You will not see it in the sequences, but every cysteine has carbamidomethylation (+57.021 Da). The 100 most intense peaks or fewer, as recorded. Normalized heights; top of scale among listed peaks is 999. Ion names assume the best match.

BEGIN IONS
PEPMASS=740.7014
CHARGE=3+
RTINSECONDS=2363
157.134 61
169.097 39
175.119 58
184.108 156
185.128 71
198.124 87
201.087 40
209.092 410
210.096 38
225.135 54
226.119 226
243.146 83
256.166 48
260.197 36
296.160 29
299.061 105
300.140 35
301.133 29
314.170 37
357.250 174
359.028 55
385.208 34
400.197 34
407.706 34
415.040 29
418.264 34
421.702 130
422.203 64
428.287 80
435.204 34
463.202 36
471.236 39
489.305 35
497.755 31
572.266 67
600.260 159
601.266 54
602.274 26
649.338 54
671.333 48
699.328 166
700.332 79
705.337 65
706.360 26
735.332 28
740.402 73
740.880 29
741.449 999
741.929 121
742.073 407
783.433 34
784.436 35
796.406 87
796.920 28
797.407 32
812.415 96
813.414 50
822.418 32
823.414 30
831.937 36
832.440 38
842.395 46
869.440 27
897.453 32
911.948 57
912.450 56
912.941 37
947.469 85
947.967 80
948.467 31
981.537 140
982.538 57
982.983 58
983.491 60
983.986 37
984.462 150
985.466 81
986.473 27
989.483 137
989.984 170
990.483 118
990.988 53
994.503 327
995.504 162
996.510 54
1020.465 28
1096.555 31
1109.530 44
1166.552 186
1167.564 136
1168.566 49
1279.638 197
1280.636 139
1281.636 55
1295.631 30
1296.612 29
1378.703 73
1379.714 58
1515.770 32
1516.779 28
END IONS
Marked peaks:
y(2) +IK: 260.197
y(4) +SA: 418.264
y(5) +A: 489.305
y(6) +C: 649.338
y(7) +F: 796.406
y(8) +T: 897.453
y(9) +P: 994.503
y(9)^2+: 497.755
y(10) +D: 1109.530
y(11) +G: 1166.552
y(12) +I: 1279.638
y(13) +V: 1378.703
y(14) +H: 1515.770
y(18)^2+: 989.483
b(2) +NK: 243.146
b(6): 705.337
b(7) +H: 842.395
b(7)^2+: 421.702
b(8)^2+ +V: 471.236
b(2)-18: 225.135
b(2)-17: 226.119
PAM internal: 300.140
VIGD internal: 385.208
YHV internal: 400.197
PAMY internal: 463.202
PAMYH internal: 600.260
PAMYHV internal: 699.328
b(7)^2+ M+1: 422.203
PAMYH internal M+1: 601.266
PAMYH internal M+2: 602.274
PAMYHV internal M+1: 700.332
y(7) M+1: 797.407
y(18)^2+ M+1: 989.984
y(18)^2+ M+2: 990.483
y(18)^2+ M+3: 990.988
y(9) M+1: 995.504
y(9) M+2: 996.510
y(11) M+1: 1167.564
y(11) M+2: 1168.566
y(12) M+1: 1280.636
y(12) M+2: 1281.636
y(13) M+1: 1379.714
y(14) M+1: 1516.779
Best match: NKPAMYHVIGDPTFCASAIK
Posterior probability: 0.99
Chemical formula: C99H154N26O28S2
Monoisotopic mass: 2219.0867 Da
Mass error: -2.0 ppm
Explained intensity: 43%
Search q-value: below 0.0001
Protein: Branched-chain amino acid ABC transporter, amino acid-binding protein (FRAAL3527, Q0RJZ0)
Location: 266-285
Organism: Frankia alni
Residues whose order the peaks leave open: N1-K2, P3-Y6, S17-A18, I19-K20

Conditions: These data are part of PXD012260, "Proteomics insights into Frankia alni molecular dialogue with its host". Species of origin: Frankia alni ACN14a. Sample conditions: strain: ACN14a. The peptides result from digestion with trypsin. These spectra were measured on Q Exactive.